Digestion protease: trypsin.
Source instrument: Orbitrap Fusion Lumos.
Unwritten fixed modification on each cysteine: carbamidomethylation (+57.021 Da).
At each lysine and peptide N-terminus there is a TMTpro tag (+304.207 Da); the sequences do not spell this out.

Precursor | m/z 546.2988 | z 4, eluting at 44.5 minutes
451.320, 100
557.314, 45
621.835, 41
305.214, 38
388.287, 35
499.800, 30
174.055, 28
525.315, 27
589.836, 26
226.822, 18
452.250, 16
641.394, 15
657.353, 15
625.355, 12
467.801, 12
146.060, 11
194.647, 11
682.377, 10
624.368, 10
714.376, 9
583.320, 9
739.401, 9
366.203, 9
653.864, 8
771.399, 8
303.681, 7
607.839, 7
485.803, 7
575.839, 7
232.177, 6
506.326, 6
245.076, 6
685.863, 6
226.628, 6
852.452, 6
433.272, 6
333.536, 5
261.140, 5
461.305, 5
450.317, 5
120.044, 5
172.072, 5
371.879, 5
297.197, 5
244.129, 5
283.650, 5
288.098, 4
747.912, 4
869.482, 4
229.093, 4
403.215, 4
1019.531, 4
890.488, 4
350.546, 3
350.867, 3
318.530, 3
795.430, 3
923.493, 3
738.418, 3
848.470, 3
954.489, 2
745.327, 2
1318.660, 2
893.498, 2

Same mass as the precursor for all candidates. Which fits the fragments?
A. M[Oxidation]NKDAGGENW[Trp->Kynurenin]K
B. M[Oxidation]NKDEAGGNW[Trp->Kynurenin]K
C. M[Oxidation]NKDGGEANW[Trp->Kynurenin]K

Candidate B: M[Oxidation]NKDEAGGNW[Trp->Kynurenin]K. Matched b and y ions per candidate: 7 for A, 11 for B and 7 for C.

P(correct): 90%
Peak assignments: 451.320: y1; 641.394: y2; 869.482: y5; 452.250: b1; 499.800: b3²⁺; 557.314: b4²⁺; 621.835: b5²⁺; 657.353: b6²⁺; 685.863: b7²⁺; 714.376: b8²⁺; 771.399: b9²⁺; 624.368: y2-NH3; 795.430: y4-NH3; 852.452: y5-NH3; 923.493: y6-NH3; 172.072: internal GN; 229.093: internal GGN; 245.076: internal DE; 305.214: whole tag